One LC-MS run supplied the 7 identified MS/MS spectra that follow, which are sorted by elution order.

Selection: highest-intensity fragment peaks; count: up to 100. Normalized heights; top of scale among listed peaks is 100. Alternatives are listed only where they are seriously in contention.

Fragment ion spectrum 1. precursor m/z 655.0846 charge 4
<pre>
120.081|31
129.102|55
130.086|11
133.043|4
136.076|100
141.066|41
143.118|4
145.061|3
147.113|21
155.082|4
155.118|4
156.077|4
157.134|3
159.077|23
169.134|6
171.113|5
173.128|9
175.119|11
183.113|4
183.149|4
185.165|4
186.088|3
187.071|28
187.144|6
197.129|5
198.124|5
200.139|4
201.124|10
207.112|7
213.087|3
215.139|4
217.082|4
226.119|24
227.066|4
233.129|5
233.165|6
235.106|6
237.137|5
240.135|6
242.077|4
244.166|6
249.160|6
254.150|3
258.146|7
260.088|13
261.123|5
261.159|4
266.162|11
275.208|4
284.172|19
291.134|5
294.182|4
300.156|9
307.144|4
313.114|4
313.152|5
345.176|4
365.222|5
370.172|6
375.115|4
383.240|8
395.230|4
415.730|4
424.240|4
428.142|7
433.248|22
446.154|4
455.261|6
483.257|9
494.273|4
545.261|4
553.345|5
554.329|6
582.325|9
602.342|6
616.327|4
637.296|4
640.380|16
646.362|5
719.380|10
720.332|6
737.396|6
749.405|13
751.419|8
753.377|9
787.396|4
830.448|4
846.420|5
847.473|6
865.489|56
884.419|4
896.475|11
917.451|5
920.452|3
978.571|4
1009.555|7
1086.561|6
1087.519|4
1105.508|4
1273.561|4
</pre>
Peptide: ADSGDIATEKDTSIAYLPQSGIVHK picked at isotope +1 - 0.90
Monoisotopic mass: 2615.3079 Da; Bond coverage: 9 of 24
Assignments:
| m/z | ion |
|---|---|
| 129.10 | y_1-H2O |
| 130.09 | y_1-NH3 |
| 136.08 | Y immonium |
| 147.11 | y_1 |
| 159.08 | a_2 |
| 187.07 | b_2 |
| 240.14 | internal SGI-H2O |
| 242.08 | internal DSG-H2O |
| 258.15 | internal SGI |
| 260.09 | internal DSG |
| 266.16 | y_2-H2O |
| 284.17 | y_2 |
| 300.16 | internal DIA |
| 313.11 | b_4-H2O |
| 313.15 | internal PQS |
| 345.18 | internal KDT |
| 370.17 | internal PQSG |
| 375.12 | internal DSGD |
| 383.24 | y_3 |
| 424.24 | y_8-H2O++ |
| 428.14 | b_5-H2O |
| 433.25 | y_8++ |
| 446.15 | b_5 |
| 483.26 | internal PQSGI |
| 553.35 | y_5 |
| 582.33 | internal PQSGIV |
| 640.38 | y_6 |
| 847.47 | y_8-H2O |
| 865.49 | y_8 |
| 978.57 | y_9 |
| 1273.56 | b_13-H2O |

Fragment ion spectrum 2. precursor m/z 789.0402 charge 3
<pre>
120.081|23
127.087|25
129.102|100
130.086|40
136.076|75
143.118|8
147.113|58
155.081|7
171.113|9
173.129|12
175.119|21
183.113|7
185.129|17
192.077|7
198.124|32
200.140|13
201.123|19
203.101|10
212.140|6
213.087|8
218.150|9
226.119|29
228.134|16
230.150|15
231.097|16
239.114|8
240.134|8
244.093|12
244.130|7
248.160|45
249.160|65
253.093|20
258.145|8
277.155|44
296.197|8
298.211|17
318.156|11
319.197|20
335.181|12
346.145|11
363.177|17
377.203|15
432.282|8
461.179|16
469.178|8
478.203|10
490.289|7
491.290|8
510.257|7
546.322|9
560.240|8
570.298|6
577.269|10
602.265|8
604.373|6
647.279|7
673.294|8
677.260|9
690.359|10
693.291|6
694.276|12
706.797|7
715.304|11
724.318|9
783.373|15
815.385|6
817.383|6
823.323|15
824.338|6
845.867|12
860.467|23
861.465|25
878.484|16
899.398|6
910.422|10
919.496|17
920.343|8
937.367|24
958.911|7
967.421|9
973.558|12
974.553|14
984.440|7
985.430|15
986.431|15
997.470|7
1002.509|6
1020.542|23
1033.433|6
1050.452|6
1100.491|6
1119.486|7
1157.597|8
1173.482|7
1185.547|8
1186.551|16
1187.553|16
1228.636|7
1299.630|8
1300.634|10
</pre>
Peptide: (+26.02)-QAHDTDENLSAHTMLENLATK - 0.90
Monoisotopic mass: 2364.1016 Da; Bond coverage: 17 of 20
Assignments:
| m/z | ion |
|---|---|
| 127.09 | a_1 |
| 129.10 | y_1-H2O |
| 130.09 | y_1-NH3 |
| 147.11 | y_1 |
| 155.08 | b_1 |
| 198.12 | a_2 |
| 226.12 | b_2 |
| 230.15 | y_2-H2O |
| 248.16 | y_2 |
| 319.20 | y_3 |
| 335.18 | a_3 |
| 363.18 | b_3 |
| 432.28 | y_4 |
| 461.18 | b_4-NH3 |
| 478.20 | b_4 |
| 546.32 | y_5 |
| 560.24 | b_10-H2O++ |
| 570.30 | y_10-H2O++ |
| 673.29 | b_12++ |
| 677.26 | b_6-NH3 |
| 694.28 | b_6 |
| 715.30 | b_13-NH3++ |
| 783.37 | parent-NH3+++ |
| 823.32 | b_7 |
| 919.50 | y_8 |
| 920.34 | b_8-NH3 |
| 937.37 | b_8 |
| 958.91 | b_17-NH3++ |
| 967.42 | b_17++ |
| 1020.54 | y_9 |
| 1033.43 | b_9-NH3 |
| 1050.45 | b_9 |
| 1157.60 | y_10 |
| 1228.64 | y_11 |

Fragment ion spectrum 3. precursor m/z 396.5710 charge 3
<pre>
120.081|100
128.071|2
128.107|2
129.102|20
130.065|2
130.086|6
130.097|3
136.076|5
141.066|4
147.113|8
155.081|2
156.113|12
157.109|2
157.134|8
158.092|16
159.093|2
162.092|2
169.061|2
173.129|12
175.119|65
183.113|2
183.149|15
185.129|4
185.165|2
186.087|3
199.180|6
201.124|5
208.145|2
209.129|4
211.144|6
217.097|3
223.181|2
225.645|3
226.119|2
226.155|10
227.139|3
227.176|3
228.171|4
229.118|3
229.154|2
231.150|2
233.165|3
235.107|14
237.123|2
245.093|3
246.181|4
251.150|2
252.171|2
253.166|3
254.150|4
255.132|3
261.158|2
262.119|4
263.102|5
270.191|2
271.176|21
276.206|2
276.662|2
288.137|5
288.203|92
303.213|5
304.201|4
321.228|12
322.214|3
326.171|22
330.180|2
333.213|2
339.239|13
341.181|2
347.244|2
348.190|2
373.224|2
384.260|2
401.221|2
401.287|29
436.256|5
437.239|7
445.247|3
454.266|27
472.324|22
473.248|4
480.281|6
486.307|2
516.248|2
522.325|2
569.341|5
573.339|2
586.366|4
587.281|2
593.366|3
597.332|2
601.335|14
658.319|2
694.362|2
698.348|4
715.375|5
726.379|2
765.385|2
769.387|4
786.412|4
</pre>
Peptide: KPIDFNAILR picked at isotope +1 - 0.99
Monoisotopic mass: 1185.6870 Da; Bond coverage: 8 of 9
Assignments:
| m/z | ion |
|---|---|
| 120.08 | F immonium |
| 157.11 | y_1-H2O |
| 157.13 | internal AI-CO |
| 158.09 | y_1-NH3 |
| 175.12 | y_1 |
| 183.15 | internal PI-CO |
| 185.13 | internal AI |
| 186.09 | internal NA |
| 199.18 | internal IL-CO |
| 201.12 | internal ID-CO |
| 208.15 | b_2-H2O |
| 209.13 | b_2-NH3 |
| 211.14 | internal PI |
| 226.16 | b_2 |
| 227.18 | internal IL |
| 229.12 | internal ID |
| 235.11 | internal DF-CO |
| 262.12 | internal FN |
| 263.10 | internal DF |
| 270.19 | y_2-H2O |
| 271.18 | y_2-NH3 |
| 288.20 | y_2 |
| 321.23 | b_3-H2O |
| 322.21 | b_3-NH3 |
| 326.17 | internal PID |
| 339.24 | b_3 |
| 384.26 | y_3-NH3 |
| 401.29 | y_3 |
| 436.26 | b_4-H2O |
| 437.24 | b_4-NH3 |
| 454.27 | b_4 |
| 472.32 | y_4 |
| 569.34 | y_5-NH3 |
| 573.34 | a_5 |
| 586.37 | y_5 |
| 587.28 | internal PIDFN |
| 601.34 | b_5 |
| 658.32 | internal PIDFNA |
| 698.35 | b_6-NH3 |
| 715.38 | b_6 |
| 769.39 | b_7-NH3 |
| 786.41 | b_7 |

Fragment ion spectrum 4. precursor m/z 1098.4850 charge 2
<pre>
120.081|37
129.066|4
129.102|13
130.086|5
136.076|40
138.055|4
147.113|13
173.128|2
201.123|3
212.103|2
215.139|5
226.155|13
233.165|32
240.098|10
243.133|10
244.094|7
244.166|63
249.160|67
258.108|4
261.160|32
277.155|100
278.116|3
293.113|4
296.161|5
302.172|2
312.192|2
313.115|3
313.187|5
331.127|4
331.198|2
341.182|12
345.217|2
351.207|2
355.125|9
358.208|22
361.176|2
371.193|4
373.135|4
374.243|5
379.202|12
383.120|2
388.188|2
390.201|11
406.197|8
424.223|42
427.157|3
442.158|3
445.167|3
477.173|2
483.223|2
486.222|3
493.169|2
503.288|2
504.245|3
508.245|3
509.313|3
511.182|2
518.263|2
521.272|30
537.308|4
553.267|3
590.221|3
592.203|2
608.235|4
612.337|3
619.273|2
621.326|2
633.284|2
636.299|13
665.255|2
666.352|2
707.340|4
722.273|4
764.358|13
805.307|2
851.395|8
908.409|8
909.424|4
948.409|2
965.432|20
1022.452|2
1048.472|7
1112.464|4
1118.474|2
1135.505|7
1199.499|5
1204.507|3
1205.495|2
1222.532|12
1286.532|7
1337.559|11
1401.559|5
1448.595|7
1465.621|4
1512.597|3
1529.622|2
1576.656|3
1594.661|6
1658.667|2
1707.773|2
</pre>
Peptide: YLFLEQDSSM(+15.99)GGSGADYNPK picked at isotope +1 - 0.99
Monoisotopic mass: 2193.9525 Da; Bond coverage: 18 of 19
Assignments:
| m/z | ion |
|---|---|
| 120.08 | F immonium |
| 129.07 | internal GA |
| 129.10 | y_1-H2O |
| 130.09 | y_1-NH3 |
| 136.08 | Y immonium |
| 147.11 | y_1 |
| 212.10 | internal NP |
| 215.14 | internal LE-CO |
| 226.16 | y_2-H2O |
| 233.17 | internal LF-CO |
| 240.10 | internal EQ-H2O |
| 243.13 | internal LE |
| 244.09 | internal QD |
| 244.17 | y_2 |
| 249.16 | a_2 |
| 258.11 | internal EQ |
| 261.16 | internal LF |
| 277.16 | b_2 |
| 278.12 | internal YN |
| 313.12 | internal QDS-H2O |
| 331.13 | internal QDS |
| 341.18 | y_3-NH3 |
| 355.13 | internal EQD-H2O |
| 358.21 | y_3 |
| 371.19 | internal LEQ |
| 373.14 | internal EQD |
| 374.24 | internal LFL |
| 390.20 | internal FLE |
| 424.22 | b_3 |
| 483.22 | y_10++ |
| 486.22 | internal LEQD |
| 503.29 | internal LFLE |
| 504.25 | y_4-NH3 |
| 509.31 | a_4 |
| 518.26 | internal FLEQ |
| 521.27 | y_4 |
| 537.31 | b_4 |
| 619.27 | y_5-NH3 |
| 636.30 | y_5 |
| 666.35 | b_5 |
| 707.34 | y_6 |
| 764.36 | y_7 |
| 851.40 | y_8 |
| 908.41 | y_9 |
| 948.41 | y_10-NH3 |
| 965.43 | y_10 |
| 1048.47 | y_11-CH4SO |
| 1112.46 | y_11 |
| 1135.51 | y_12-CH4SO |
| 1199.50 | y_12 |
| 1222.53 | y_13-CH4SO |
| 1286.53 | y_13 |
| 1337.56 | y_14-CH4SO |
| 1401.56 | y_14 |
| 1465.62 | y_15-CH4SO |
| 1512.60 | y_15-NH3 |
| 1529.62 | y_15 |
| 1594.66 | y_16-CH4SO |
| 1658.67 | y_16 |

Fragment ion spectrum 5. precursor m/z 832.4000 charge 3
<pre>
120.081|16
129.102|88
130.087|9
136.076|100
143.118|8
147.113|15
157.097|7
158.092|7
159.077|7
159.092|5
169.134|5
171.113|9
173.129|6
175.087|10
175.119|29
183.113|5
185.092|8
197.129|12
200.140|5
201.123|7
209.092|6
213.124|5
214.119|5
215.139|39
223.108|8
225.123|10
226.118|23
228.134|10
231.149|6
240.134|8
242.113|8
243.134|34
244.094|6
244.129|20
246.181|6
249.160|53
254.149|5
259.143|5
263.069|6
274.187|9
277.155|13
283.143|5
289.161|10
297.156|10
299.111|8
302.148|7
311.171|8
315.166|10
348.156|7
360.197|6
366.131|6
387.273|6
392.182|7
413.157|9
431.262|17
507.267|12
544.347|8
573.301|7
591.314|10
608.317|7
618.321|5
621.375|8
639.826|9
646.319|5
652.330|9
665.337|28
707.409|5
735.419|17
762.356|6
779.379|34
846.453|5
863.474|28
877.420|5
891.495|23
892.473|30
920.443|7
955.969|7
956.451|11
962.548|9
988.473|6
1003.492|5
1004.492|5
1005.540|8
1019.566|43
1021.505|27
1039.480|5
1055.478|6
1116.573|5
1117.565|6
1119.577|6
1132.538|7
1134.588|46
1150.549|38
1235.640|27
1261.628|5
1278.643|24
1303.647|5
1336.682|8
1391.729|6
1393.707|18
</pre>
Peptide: YLDKASYDM(+15.99)IKEELNGTFAGGR picked at isotope +1 - 0.99
Monoisotopic mass: 2493.1846 Da; Bond coverage: 14 of 21
Assignments:
| m/z | ion |
|---|---|
| 120.08 | F immonium |
| 136.08 | Y immonium |
| 158.09 | y_1-NH3 |
| 175.12 | y_1 |
| 249.16 | a_2 |
| 259.14 | b_2-H2O |
| 277.16 | b_2 |
| 289.16 | y_3 |
| 315.17 | internal DKA |
| 360.20 | y_4 |
| 366.13 | internal SYD |
| 392.18 | b_3 |
| 507.27 | y_5 |
| 573.30 | b_5-H2O |
| 591.31 | b_5 |
| 608.32 | y_6 |
| 639.83 | y_12++ |
| 665.34 | y_7 |
| 762.36 | y_8-NH3 |
| 779.38 | y_8 |
| 1003.49 | y_10-H2O |
| 1004.49 | y_10-H2O isotope |
| 1021.51 | y_10 |
| 1039.48 | b_9-CH4SO |
| 1132.54 | y_11-H2O |
| 1150.55 | y_11 |
| 1261.63 | y_12-NH3 |
| 1278.64 | y_12 |
| 1391.73 | y_13 |

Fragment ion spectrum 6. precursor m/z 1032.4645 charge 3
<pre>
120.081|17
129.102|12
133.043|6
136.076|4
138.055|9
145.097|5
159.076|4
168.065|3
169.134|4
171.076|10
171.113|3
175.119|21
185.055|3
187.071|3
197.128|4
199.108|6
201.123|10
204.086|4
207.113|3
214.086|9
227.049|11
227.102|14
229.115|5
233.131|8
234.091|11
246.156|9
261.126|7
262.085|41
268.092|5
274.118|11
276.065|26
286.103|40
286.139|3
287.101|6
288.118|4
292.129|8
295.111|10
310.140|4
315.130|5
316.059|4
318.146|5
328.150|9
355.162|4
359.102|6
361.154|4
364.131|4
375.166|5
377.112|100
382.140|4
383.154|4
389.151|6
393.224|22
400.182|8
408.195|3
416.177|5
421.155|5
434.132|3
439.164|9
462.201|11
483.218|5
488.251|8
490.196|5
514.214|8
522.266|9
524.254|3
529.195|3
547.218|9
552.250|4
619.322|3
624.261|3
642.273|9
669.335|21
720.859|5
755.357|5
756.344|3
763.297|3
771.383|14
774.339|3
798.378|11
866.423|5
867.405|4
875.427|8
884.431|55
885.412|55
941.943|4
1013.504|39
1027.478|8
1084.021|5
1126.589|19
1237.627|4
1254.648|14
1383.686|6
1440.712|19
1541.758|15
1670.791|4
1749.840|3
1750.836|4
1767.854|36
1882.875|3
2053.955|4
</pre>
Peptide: TC(+57.02)DIGSFM(+15.99)LGNDPETGEQIKSEFEFAR picked at isotope +1 - 0.99
Monoisotopic mass: 3093.3696 Da; Bond coverage: 22 of 26
Assignments:
| m/z | ion |
|---|---|
| 120.08 | F immonium |
| 133.04 | C(cam) immonium |
| 159.08 | internal TG |
| 171.11 | internal IG |
| 175.12 | y_1 |
| 187.07 | internal GE |
| 199.11 | internal PE-CO |
| 227.10 | internal PE |
| 233.13 | internal M(+15.99)L-CO |
| 234.09 | a_2 |
| 246.16 | y_2 |
| 261.13 | internal M(+15.99)L |
| 262.09 | b_2 |
| 274.12 | internal GSF-H2O |
| 276.07 | internal C(+57.02)D |
| 286.14 | internal DIG |
| 288.12 | internal ETG |
| 292.13 | internal GSF |
| 295.11 | internal FM(+15.99) |
| 310.14 | internal PET-H2O |
| 315.13 | internal GEQ |
| 318.15 | internal M(+15.99)LG |
| 328.15 | internal PET |
| 359.10 | b_3-H2O |
| 377.11 | b_3 |
| 389.15 | internal C(+57.02)DI |
| 393.22 | y_3 |
| 400.18 | internal LGND |
| 408.20 | internal FM(+15.99)L |
| 416.18 | internal TGEQ |
| 439.16 | internal GSFM(+15.99) |
| 462.20 | a_4 |
| 490.20 | b_4 |
| 514.21 | internal PETGE |
| 522.27 | y_4 |
| 547.22 | b_5 |
| 642.27 | internal PETGEQ |
| 669.34 | y_5 |
| 720.86 | y_12++ |
| 771.38 | y_13++ |
| 798.38 | y_6 |
| 867.41 | y_7-H2O |
| 875.43 | y_15-H2O++ |
| 884.43 | y_15++ |
| 885.41 | y_7 |
| 941.94 | y_16++ |
| 1013.50 | y_8 |
| 1027.48 | y_18++ |
| 1084.02 | y_19++ |
| 1126.59 | y_9 |
| 1237.63 | y_10-NH3 |
| 1254.65 | y_10 |
| 1383.69 | y_11 |
| 1440.71 | y_12 |
| 1541.76 | y_13 |
| 1670.79 | y_14 |
| 1749.84 | y_15-H2O |
| 1750.84 | y_15-NH3 |
| 1767.85 | y_15 |
| 1882.88 | y_16 |
| 2053.96 | y_18 |

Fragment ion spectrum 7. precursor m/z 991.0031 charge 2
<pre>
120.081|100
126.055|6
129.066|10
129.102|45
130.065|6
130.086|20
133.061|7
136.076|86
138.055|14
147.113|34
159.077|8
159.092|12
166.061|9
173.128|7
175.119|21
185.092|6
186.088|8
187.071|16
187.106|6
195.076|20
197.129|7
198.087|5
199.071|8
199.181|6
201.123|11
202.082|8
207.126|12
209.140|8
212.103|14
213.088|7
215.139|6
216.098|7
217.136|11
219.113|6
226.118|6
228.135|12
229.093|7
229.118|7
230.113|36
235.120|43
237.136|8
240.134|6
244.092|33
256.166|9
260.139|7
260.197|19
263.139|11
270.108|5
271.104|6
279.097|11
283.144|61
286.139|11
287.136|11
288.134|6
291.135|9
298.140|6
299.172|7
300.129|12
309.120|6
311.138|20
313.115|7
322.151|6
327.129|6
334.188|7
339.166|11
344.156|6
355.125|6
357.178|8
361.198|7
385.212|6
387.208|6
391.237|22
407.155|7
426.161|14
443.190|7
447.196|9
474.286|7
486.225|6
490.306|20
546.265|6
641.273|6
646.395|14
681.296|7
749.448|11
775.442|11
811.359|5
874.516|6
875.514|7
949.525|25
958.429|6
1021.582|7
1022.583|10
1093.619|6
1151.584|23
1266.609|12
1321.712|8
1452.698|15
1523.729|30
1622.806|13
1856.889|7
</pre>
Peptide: TQGGESVNNAFVEGVVMIK picked at isotope +2 - 0.99
Monoisotopic mass: 1977.9830 Da; Bond coverage: 11 of 18
Assignments:
| m/z | ion |
|---|---|
| 120.08 | F immonium |
| 129.10 | y_1-H2O |
| 130.09 | y_1-NH3 |
| 147.11 | y_1 |
| 212.10 | b_2-H2O |
| 213.09 | b_2-NH3 |
| 230.11 | b_2 |
| 244.09 | internal GGE |
| 256.17 | internal GVV |
| 260.20 | y_2 |
| 270.11 | b_3-NH3 |
| 286.14 | internal VEG |
| 287.14 | b_3 |
| 300.13 | internal NNA |
| 327.13 | b_4-NH3 |
| 344.16 | b_4 |
| 387.21 | internal GVVM |
| 391.24 | y_3 |
| 447.20 | internal NNAF |
| 490.31 | y_4 |
| 646.40 | y_6 |
| 775.44 | y_7 |
| 874.52 | y_8 |
| 875.51 | y_8 isotope |
| 958.43 | b_10 |
| 1021.58 | y_9 |
| 1022.58 | y_9 isotope |

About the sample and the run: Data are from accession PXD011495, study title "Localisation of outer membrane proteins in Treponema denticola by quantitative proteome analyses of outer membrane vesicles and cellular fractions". Derived from Treponema denticola ATCC 35405. SDS-PAGE for 6 min, in-gel trypsin digestion, Orbitrap (Q Exactive) LC-MS/MS, label-free quantification with MaxQuant. Sample conditions: strain: ATCC 35405. enzyme=trypsin. MS/MS acquired on Q Exactive.